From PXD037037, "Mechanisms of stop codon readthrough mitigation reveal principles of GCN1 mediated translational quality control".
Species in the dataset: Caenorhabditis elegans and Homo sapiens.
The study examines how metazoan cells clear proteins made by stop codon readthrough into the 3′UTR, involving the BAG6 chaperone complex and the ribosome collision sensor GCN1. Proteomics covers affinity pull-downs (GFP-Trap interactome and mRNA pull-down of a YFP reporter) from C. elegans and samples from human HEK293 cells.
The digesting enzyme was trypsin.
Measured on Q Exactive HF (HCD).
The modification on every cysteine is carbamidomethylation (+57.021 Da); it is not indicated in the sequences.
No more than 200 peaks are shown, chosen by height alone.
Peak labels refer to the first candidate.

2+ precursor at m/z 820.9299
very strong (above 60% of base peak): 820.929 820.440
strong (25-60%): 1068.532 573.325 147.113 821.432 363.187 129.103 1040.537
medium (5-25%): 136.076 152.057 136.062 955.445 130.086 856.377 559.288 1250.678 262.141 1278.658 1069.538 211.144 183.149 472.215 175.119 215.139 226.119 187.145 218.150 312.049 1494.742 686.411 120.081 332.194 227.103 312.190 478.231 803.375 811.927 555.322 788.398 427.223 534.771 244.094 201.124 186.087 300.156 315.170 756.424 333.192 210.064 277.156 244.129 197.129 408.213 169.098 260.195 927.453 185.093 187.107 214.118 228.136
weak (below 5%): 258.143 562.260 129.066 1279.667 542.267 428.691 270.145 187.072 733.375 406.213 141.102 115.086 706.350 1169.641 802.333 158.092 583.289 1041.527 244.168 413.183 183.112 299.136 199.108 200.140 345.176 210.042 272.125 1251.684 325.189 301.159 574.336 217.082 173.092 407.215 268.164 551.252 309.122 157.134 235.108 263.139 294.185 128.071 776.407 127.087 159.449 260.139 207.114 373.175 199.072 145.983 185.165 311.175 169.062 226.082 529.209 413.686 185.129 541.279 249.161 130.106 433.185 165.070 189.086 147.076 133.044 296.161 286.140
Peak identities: 147.11 [y1]; 262.14 [y2]; 363.19 [y3]; 573.33 [y5]; 686.41 [y6]; 1169.64 [y11]; 472.22 [b4]; 856.38 [b8]; 428.69 [b8++]; 955.45 [b9]; 478.23 [b9++]; 1068.53 [b10]; 534.77 [b10++]; 583.29 [b11++]; 1278.66 [b12]; 1494.74 [b14]; 129.10 [y1-H2O]; 130.09 [y1-NH3]; 244.13 [y2-H2O]; 345.18 [y3-H2O]; 555.32 [y5-H2O]; 551.25 [b5-H2O]; 927.45 [a9]; 1040.54 [a10]; 1250.68 [a12]; 811.93 [prec-H2O++]; 820.93 [prec++]; 286.14 [int GEV]; 312.19 [int PIT]; 130.11 [y1-H2O 13C]; 821.43 [prec++ 13C]; 1069.54 [b10 13C]; 1251.68 [a12 13C]; 1279.67 [b12 13C]
Match: GREEPTGEVLPITDK
Match confidence: 98%
Next best: none in contention
Molecular formula: C70H117N19O26 | Calculated mass: 1639.8417 Da | Mass error: +2.2 ppm | Protein match: U5 small nuclear ribonucleoprotein 200 kDa helicase (snrp-200, Q9U2G0) | Position in protein: 32-46 | Stretches of unproven order: G1-E4, P5-E8